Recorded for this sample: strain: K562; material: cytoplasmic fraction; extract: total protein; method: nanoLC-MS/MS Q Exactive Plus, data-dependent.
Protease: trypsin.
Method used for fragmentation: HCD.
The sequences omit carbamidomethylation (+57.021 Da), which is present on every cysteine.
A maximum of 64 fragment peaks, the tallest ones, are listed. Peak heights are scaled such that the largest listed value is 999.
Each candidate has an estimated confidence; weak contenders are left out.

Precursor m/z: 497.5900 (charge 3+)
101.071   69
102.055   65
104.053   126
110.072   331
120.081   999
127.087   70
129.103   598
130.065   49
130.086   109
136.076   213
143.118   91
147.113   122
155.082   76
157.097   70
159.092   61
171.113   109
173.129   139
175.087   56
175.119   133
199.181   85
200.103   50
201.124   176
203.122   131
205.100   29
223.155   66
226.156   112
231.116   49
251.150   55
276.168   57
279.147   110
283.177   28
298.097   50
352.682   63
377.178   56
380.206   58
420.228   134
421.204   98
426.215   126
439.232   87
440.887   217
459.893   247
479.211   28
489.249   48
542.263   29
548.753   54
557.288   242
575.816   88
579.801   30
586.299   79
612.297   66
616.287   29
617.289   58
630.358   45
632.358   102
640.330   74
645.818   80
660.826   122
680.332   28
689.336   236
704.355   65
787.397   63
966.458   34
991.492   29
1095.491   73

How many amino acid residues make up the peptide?
Residues: 12.

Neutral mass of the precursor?
1489.748 Da [(m/z − 1.00728) × 3].

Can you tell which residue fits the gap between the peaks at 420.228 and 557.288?
Taking the difference yields 137.060, in agreement with histidine (H), residue mass 137.059.

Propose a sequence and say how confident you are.
IGPKEDFFHCLK, good, 90%

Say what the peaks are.
mz,ion
147.113,y1
420.228,y3
557.288,y4
279.147,y4(2+)
704.355,y5
352.682,y5(2+)
426.215,y6(2+)
966.458,y7
1095.491,y8
612.297,y9(2+)
660.826,y10(2+)
440.887,y10(3+)
689.336,y11(2+)
459.893,y11(3+)
171.113,b2
640.330,b6
787.397,b7
616.287,b10(2+)
129.103,y1-H2O
130.086,y1-NH3
680.332,y11-H2O(2+)
143.118,a2
127.087,internal GP-CO
155.082,internal GP
226.156,internal PK
283.177,internal GPK
298.097,internal HC
617.289,internal PKEDF
102.055,immonium E
110.072,immonium H
120.081,immonium F